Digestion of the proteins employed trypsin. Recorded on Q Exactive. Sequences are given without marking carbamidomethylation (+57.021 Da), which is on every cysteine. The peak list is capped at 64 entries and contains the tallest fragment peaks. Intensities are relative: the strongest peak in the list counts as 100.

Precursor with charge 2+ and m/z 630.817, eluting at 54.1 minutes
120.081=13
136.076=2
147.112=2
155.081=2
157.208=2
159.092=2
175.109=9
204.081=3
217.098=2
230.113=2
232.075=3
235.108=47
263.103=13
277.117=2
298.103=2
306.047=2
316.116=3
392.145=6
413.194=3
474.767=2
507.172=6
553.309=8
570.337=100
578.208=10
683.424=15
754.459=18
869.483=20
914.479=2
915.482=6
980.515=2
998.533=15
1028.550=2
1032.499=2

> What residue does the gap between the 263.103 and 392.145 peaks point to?
The step is 129.042; glutamate (E) has residue mass 129.043 and matches it.

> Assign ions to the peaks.
y(5)+ 570.337; y(6)+ +I 683.424; y(7)+ +A 754.459; y(8)+ +D 869.483; y(9)+ +E 998.533; b(2)+ +DF 263.103; b(3)+ +E 392.145; b(4)+ +D 507.172; b(5)+ +A 578.208; y(5)-NH3+ 553.309; y(9)-H2O+ 980.515; a(2)+ 235.108; int FE 277.117; int EDA-H2O 298.103; int EDA 316.116; Imm-F 120.081

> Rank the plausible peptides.
DFEDAIPLANR (prob. 0.99)

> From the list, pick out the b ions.
b2, b3, b4 and b5.

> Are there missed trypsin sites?
There are none.